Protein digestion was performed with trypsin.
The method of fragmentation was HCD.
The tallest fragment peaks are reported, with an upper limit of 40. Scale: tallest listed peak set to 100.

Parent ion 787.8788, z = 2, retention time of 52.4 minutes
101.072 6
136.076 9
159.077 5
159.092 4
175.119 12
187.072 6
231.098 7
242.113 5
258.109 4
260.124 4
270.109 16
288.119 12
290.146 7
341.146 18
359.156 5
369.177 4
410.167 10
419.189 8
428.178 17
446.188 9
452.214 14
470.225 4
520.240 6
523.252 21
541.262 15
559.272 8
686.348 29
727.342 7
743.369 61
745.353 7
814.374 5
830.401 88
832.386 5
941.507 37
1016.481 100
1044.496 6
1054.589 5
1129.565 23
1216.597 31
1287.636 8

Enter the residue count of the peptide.
Peptide length = 15 residues.

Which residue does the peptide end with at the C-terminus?
Arginine, written R.

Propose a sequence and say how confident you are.
N[Deamidated]ATASLWSGPGLEDR (0.99)

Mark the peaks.
175.119 is y_1 +R, 290.146 is y_2 +D, 419.189 is y_3 +E, 686.348 is y_6 +PGL, 743.369 is y_7 +G, 830.401 is y_8 +S, 1016.481 is y_9 +W, 1129.565 is y_10 +L, 1216.597 is y_11 +S, 1287.636 is y_12 +A, 187.072 is b_2 +N[Deamidated]A, 288.119 is b_3 +T, 359.156 is b_4 +A, 446.188 is b_5 +S, 559.272 is b_6 +L, 745.353 is b_7 +W, 832.386 is b_8 +S, 270.109 is b_3-H2O, 341.146 is b_4-H2O, 428.178 is b_5-H2O, 541.262 is b_6-H2O, 727.342 is b_7-H2O, 814.374 is b_8-H2O, 159.077 is a_2, 260.124 is a_3, 242.113 is int SGP, 159.092 is imm(W)

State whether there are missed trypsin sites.
Zero missed sites.

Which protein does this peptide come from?
Laminin subunit beta-3 (LAMB3, Q13751), residues 604 to 618.